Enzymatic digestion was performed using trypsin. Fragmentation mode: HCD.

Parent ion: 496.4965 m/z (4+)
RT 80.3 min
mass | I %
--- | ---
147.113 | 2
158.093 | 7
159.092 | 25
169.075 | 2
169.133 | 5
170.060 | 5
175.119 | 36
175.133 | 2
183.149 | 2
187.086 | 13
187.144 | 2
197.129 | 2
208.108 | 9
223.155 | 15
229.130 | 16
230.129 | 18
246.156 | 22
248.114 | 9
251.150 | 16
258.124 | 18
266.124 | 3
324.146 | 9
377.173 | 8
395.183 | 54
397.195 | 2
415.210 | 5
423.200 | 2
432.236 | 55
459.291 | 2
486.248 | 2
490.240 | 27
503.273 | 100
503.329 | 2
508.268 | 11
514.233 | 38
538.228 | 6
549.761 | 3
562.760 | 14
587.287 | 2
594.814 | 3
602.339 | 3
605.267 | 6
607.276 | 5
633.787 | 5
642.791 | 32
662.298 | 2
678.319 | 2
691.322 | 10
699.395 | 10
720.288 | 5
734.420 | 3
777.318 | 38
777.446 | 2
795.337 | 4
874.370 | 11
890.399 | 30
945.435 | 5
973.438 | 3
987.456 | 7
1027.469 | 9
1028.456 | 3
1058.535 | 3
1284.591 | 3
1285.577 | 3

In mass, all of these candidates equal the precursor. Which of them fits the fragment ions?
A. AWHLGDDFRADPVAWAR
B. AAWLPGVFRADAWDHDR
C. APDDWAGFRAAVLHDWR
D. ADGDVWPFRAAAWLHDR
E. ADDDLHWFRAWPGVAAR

Best fit: A

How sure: high, 99%
Annotation: 158.093 = y1-NH3; 159.092 = imm. W; 169.133 = internal PV-CO; 175.119 = y1; 197.129 = internal PV; 208.108 = y3-NH3++; 223.155 = internal HL-CO; 229.130 = y2-NH3; 230.129 = a2; 246.156 = y2; 251.150 = internal HL; 258.124 = b2; 324.146 = internal WH; 377.173 = b3-H2O; 395.183 = b3; 415.210 = y3-NH3; 423.200 = internal HLGD; 432.236 = y3; 486.248 = y4-NH3; 490.240 = internal DFRA; 503.273 = y4; 508.268 = b4; 549.761 = b9++; 594.814 = y10++; 602.339 = y5; 633.787 = b11-H2O++; 642.791 = b11++; 662.298 = b6-H2O; 691.322 = b12++; 699.395 = y6; 795.337 = b7